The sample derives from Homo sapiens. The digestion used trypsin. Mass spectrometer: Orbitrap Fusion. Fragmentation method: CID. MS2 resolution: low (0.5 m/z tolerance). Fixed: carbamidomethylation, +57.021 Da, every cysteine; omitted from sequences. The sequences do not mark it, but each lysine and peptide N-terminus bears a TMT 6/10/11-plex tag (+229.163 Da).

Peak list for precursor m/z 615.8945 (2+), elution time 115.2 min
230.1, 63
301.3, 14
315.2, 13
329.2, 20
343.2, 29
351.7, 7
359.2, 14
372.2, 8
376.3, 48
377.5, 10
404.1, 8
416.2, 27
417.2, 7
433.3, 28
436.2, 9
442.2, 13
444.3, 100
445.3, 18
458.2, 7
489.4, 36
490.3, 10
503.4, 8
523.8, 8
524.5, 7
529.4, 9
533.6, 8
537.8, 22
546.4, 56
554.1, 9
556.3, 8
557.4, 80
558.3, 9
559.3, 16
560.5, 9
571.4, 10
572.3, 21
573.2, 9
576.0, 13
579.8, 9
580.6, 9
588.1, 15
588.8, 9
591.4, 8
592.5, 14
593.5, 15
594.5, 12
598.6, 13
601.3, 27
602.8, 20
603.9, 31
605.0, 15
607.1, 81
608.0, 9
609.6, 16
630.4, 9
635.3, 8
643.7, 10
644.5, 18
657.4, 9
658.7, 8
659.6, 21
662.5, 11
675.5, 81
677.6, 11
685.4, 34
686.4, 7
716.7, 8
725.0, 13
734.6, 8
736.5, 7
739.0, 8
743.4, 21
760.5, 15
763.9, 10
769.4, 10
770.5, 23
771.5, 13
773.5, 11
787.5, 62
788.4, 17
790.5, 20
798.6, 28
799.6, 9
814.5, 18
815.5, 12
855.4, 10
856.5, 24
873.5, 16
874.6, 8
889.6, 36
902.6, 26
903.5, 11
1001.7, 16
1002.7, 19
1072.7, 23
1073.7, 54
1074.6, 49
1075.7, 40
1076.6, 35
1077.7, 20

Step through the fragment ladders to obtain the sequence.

The 2+ precursor ion, m/z 615.8945, has neutral mass 1229.774 Da.

Reading the y ions from the C-terminus, with water plus a proton (19.018) as the start:
y1 376.3: +357.3 = K(+229.16)
y2 433.3: +57.0 = G
y3 546.4: +113.1 = L/I
y4 659.6: +113.2 = L/I
y5 787.5: +127.9 = Q
y6 902.6: +115.1 = D
Final y -> MH+: 328.2 = V with the terminal +229.16

b ions, from the N-terminus, starting at a proton (1.007):
b1 329.2: +328.2 = V with the terminal +229.16
b2 444.3: +115.1 = D
b3 572.3: +128.0 = Q
b4 685.4: +113.1 = L/I
b5 798.6: +113.2 = L/I
Remaining mass between the last b ion and MH+ - H2O: 414.2 = tentatively G + K(+229.16), order unknown

The spectrum is assigned to VDQILGK, calculated mass 1229.775 Da. Note that the steps do not separate L from I.

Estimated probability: 99%
Peak identities: 376.3 (y1), 433.3 (y2), 546.4 (y3), 659.6 (y4), 787.5 (y5), 902.6 (y6), 329.2 (b1), 444.3 (b2), 572.3 (b3), 685.4 (b4), 798.6 (b5), 529.4 (y3-NH3), 301.3 (a1), 416.2 (a2 or y2-NH3), 770.5 (y5-NH3 or a5), 607.1 (p-H2O^2), 445.3 (b2 isotope), 573.2 (b3 isotope), 686.4 (b4 isotope), 788.4 (y5 isotope), 799.6 (b5 isotope), 903.5 (y6 isotope)